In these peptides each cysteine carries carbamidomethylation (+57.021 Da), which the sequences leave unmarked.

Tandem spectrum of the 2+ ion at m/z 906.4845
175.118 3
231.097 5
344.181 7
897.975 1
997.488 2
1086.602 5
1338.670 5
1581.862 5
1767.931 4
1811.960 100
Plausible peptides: {"TELLPGDRDNLAIQTR": "90%"}
Mods: none | Calculated mass: 1810.9537 Da | Matched intensity: 97% | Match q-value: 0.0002 | Protein match: Insulin-like growth factor-binding protein 7 (IGFBP7, Q16270) | Residues: 206-221 | Taxon: Homo sapiens | Neutral mass: 1810.954 Da
Marked peaks:
m/z 1811.960: precursor
m/z 344.181: b(3)
m/z 1338.670: y(12)-NH3
m/z 231.097: b(2)
m/z 1086.602: y(9)
m/z 1581.862: y(14)
m/z 175.118: y(1)
m/z 997.488: b(9)
m/z 897.975: precursor-NH3²⁺

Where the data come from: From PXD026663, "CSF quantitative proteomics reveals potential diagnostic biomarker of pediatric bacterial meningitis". Species of origin: Homo sapiens. Conditions of this sample: material: cerebrospinal fluid. Digestion protease: trypsin. The data come from Q Exactive. Note that fragments of known charge are reported as if singly charged.